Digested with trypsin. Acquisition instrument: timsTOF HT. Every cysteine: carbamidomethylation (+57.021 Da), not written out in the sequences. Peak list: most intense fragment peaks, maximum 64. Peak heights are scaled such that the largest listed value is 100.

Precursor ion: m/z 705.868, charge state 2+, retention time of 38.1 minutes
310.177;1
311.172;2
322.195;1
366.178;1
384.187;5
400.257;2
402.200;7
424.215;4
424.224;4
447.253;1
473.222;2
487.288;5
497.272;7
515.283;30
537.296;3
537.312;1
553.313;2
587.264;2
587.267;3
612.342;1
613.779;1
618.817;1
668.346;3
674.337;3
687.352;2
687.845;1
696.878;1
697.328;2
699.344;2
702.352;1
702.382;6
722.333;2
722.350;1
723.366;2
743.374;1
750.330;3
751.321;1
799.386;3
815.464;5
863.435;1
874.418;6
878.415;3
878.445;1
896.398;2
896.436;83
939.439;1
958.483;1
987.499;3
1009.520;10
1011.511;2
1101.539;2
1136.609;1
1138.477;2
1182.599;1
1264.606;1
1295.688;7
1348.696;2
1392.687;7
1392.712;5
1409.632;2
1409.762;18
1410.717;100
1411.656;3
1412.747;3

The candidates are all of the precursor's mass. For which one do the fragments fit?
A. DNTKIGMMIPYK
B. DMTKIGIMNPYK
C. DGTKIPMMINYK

C = DGTKIPMMINYK.

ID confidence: 99%
Fragment assignments: 310.177 is y_2, 384.187 is b_4-H2O, 400.257 is int GTKI, 402.200 is b_4, 424.215 is y_3, 473.222 is int IPMM, 487.288 is a_5, 497.272 is b_5-H2O, 515.283 is b_5, 537.296 is y_4, 587.267 is int PMMIN, 612.342 is b_6, 668.346 is y_5, 743.374 is b_7, 750.330 is int PMMINY, 799.386 is y_6, 874.418 is b_8, 896.436 is y_7, 987.499 is b_9, 1009.520 is y_8, 1101.539 is b_10, 1264.606 is b_11, 1295.688 is y_11, 1410.717 is parent